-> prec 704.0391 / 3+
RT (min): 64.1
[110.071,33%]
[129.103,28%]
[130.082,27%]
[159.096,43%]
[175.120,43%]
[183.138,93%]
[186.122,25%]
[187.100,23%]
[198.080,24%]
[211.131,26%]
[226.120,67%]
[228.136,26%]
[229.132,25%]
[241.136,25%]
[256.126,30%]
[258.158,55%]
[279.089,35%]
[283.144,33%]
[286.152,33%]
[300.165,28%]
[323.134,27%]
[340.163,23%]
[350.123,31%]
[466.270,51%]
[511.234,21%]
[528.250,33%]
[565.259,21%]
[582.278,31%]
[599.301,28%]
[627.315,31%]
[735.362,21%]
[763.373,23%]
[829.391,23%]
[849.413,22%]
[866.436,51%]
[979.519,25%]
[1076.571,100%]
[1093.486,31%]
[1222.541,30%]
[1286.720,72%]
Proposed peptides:
  WVAQNPQPLPLGEVDYKR [0.90]
PTMs: none; Theoretical neutral mass: 2109.1007 Da; Mass error: -2.5 ppm; Matched intensity: 38%; Cleavages seen: 8 of 17; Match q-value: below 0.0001; Protein match: Ankyrin repeat proteins (Cgl0130, Q8NU19); Protein's organism: Corynebacterium glutamicum; Observed mass: 2109.095 Da; Order not shown by the fragments: W1-V2, A3-N5, P6-Q7, P8-L9, G12-D15, Y16-K17
What each peak is: y1 = 175.120, a2 = 258.158, b2 = 286.152, int. QNP = 340.163, y3 = 466.270, b5-NH3 = 582.278, b5 = 599.301, y7-NH3 = 849.413, y7 = 866.436, y8 = 979.519, y9 = 1076.571, y11 = 1286.720

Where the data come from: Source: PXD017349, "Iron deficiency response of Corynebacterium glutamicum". Derived from Corynebacterium glutamicum ATCC 13032. Experimental condition: strain: ATCC 13032; genotype: wild type; material: cells; medium: glucose minimal medium; time: late exponential phase; treatment: regular iron; dose: 36 µM iron. enzyme=trypsin. Acquisition instrument: TripleTOF 6600.